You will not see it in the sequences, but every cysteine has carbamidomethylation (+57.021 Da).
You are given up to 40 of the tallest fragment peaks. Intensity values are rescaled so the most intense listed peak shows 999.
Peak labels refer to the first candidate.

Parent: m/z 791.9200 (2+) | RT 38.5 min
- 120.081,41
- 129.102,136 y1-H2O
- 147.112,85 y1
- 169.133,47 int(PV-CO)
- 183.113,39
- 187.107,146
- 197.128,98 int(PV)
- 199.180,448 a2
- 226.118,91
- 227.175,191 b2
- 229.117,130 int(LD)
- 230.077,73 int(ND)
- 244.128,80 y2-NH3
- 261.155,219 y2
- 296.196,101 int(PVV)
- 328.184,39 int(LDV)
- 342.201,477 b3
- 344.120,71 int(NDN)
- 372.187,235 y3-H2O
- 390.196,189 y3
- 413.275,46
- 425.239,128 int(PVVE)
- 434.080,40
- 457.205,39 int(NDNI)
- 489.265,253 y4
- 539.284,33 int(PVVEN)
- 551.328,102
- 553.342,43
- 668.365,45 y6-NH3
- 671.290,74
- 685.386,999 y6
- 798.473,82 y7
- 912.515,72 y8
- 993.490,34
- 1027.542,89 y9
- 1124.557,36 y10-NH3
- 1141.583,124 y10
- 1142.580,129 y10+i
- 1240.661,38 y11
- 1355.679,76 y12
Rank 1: ILDVNDNIPVVENK as its M+1 isotope (90%)
Mods: none | Molecular formula: C69H116N18O24 | Share of listed intensity explained: 88% | Protein: Desmoglein-2 (DSG2, Q14126) | Residues: 262-275 | Organism: Homo sapiens | Residues the ladder does not order: P9-V10

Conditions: Species of origin: Homo sapiens. The protease used was trypsin. Precursors were fragmented using HCD.